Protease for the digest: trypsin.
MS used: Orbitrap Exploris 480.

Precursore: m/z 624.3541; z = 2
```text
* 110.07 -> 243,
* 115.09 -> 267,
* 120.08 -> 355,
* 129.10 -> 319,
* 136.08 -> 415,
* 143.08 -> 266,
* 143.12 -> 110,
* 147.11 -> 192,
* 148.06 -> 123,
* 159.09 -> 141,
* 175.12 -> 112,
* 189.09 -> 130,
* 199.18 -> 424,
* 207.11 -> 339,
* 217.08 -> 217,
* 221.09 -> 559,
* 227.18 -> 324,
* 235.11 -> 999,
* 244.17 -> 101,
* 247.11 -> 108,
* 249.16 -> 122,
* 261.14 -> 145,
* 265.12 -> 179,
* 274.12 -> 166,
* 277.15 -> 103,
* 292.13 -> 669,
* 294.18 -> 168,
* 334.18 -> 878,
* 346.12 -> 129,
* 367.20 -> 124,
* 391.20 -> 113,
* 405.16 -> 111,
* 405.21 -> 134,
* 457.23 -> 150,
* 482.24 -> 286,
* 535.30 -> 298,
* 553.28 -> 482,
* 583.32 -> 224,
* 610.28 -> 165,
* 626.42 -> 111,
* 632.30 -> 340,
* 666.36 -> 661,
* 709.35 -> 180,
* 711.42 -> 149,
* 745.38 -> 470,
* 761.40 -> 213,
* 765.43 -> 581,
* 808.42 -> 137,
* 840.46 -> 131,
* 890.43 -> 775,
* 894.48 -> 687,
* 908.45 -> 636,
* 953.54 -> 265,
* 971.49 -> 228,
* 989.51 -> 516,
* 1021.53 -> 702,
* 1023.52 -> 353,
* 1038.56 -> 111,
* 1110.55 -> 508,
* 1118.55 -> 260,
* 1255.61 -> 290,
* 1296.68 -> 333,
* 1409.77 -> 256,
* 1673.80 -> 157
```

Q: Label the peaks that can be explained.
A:
ion	m/z
y1	175.12
y5	632.30
y6	745.38
y7	908.45
y8	1021.53
b2	227.18
y7-H2O	890.43
a2	199.18
Imm-Y	136.08

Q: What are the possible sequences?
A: LILYLAEQER
Est. probability: 0.99
Could also be: n/a
Probable co-eluting peptide: EYGLIDEVLEKPNQPK, 3+, precursor 624.66. Ions: y1 147.11, y2 244.17, y5 583.32, y6 711.42, y7 840.46, y8 953.54, y11 1296.68, y12 1409.77